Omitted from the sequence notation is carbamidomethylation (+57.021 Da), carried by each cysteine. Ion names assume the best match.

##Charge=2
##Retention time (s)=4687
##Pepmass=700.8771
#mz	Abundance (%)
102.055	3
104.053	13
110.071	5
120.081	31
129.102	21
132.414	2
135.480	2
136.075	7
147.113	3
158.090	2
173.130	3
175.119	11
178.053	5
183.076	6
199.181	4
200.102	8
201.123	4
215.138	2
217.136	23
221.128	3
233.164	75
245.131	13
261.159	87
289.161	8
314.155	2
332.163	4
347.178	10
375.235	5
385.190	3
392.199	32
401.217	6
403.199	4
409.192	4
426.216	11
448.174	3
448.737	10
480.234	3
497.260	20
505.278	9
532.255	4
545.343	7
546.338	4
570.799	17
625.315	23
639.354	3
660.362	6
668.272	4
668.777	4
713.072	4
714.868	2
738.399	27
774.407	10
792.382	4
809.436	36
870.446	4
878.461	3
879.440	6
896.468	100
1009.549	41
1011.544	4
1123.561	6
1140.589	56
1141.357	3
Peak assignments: y1 175.119, y2 289.161, y3 426.216, y4 497.260, y5 625.315, y6 738.399, y7 809.436, y8 896.468, y8^2 448.737, y9 1009.549, y10 1140.589, y10^2 570.799, b2 261.159, b3 392.199, b4 505.278, y1-NH3 158.090, y3-NH3 409.192, y4-NH3 480.234, y8-H2O 878.461, y8-NH3 879.440, y10-NH3 1123.561, a2 233.164, internal IS-CO 173.130, internal QA 200.102, internal IS 201.123, internal IM-CO 217.136, internal IM 245.131, internal MIS-H2O 314.155, internal MIS 332.163, internal MISA 403.199, M immonium 104.053, H immonium 110.071, F immonium 120.081
Best candidate: FIMISALQAHNR
Confidence: very strong
Mods: none
Theoretical neutral mass: 1399.7394 Da
Explained intensity: 83%
Protein match: Epimerase (BATR1942_02740, A0ABM5LUL8)
Protein positions: 108-119
Organism: Bacillus atrophaeus
Order not fixed by the main ion series: F1-I2

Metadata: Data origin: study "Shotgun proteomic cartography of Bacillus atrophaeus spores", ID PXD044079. The sample was taken from Bacillus atrophaeus ATCC 9372. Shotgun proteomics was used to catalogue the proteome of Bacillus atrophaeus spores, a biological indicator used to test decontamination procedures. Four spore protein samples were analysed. Sample details: strain: ATCC 9372; material: spores; extract: SDS-PAGE single band, trypsin digest. The protein sample was treated with trypsin for digestion. What were the spectra measured on? Q Exactive HF.